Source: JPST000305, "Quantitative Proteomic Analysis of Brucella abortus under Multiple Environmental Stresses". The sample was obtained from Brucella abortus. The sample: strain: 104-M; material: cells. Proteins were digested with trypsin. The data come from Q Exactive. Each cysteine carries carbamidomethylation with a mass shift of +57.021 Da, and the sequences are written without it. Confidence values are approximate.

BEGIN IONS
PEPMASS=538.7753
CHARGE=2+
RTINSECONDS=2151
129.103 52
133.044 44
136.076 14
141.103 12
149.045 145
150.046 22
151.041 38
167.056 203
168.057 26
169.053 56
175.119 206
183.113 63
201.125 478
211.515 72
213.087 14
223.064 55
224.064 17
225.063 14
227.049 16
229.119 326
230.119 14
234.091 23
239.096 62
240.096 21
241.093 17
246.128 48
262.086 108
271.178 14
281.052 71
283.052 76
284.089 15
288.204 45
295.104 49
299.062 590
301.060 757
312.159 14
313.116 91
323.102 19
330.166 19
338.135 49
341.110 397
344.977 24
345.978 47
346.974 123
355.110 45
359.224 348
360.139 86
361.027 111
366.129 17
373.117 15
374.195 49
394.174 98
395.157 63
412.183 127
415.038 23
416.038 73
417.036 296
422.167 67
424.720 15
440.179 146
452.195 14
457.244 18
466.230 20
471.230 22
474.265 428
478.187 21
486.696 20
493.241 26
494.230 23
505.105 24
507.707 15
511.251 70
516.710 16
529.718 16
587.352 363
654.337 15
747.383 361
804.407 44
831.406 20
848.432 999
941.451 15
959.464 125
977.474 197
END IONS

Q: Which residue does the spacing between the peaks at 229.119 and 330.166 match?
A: Delta = 101.047; match: threonine (T) (residue mass 101.048).

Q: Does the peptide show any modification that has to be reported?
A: No, nothing to report.

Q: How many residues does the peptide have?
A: 9 residues.

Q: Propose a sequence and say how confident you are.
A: VETCIDAIR [0.99]

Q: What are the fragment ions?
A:
y(1) +R	175.119
y(2) +I	288.204
y(4) +DA	474.265
y(5) +I	587.352
y(6) +C	747.383
y(6)^2+	374.195
y(7) +T	848.432
y(7)^2+	424.720
y(8) +E	977.474
b(2) +VE	229.119
b(3) +T	330.166
y(2)-17	271.178
y(4)-17	457.244
y(7)-17	831.406
y(8)-18	959.464
b(3)-18	312.159
a(2)	201.125
TC-28 internal	234.091
TC internal	262.086
immonium C(cam)	133.044
b(2) iso1	230.119

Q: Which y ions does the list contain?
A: y1, y2, y4, y5, y6, y7 and y8.

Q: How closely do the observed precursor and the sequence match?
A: The calculated m/z equals 538.7739; accordingly, the error equals +2.6 ppm.